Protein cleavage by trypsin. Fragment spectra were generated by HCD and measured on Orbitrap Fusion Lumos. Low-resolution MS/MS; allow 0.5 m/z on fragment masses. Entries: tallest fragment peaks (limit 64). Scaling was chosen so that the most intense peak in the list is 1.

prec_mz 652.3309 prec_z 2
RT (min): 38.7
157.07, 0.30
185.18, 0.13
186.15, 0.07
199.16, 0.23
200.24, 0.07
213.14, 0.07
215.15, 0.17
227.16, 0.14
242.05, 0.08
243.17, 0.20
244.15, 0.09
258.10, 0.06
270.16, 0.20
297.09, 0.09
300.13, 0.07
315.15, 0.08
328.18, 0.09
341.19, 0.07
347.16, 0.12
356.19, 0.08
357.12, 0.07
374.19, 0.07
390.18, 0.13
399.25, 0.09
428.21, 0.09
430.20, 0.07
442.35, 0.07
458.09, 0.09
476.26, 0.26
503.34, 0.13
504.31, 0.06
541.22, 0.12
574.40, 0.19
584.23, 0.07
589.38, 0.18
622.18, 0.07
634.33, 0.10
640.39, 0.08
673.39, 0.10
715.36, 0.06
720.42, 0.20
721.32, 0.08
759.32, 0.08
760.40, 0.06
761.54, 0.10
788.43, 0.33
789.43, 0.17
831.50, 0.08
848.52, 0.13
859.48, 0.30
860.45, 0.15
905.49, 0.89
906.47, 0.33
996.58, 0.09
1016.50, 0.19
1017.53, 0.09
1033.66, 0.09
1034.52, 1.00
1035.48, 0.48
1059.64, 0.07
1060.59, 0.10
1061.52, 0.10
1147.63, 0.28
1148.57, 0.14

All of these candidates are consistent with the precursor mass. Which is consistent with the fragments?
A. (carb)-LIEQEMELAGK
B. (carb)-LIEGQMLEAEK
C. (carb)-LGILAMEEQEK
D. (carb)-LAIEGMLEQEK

(carb)-LIEGQMLEAEK (B). Matched b and y ions: 7 for A, 14 for B, 3 for C and 4 for D.

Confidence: probable, 85%
Ions assigned:
* 347.16 = y(3)
* 476.26 = y(4)
* 589.38 = y(5)
* 720.42 = y(6)
* 848.52 = y(7)
* 905.49 = y(8)
* 1034.52 = y(9)
* 1147.63 = y(10)
* 574.40 = y(10)^2
* 157.07 = b(1)
* 270.16 = b(2)
* 399.25 = b(3)
* 584.23 = b(5)
* 715.36 = b(6)
* 258.10 = y(2)-18
* 831.50 = y(7)-17
* 1016.50 = y(9)-18
* 428.21 = a(4)
* 721.32 = y(6) M+1
* 906.47 = y(8) M+1
* 1035.48 = y(9) M+1
* 1148.57 = y(10) M+1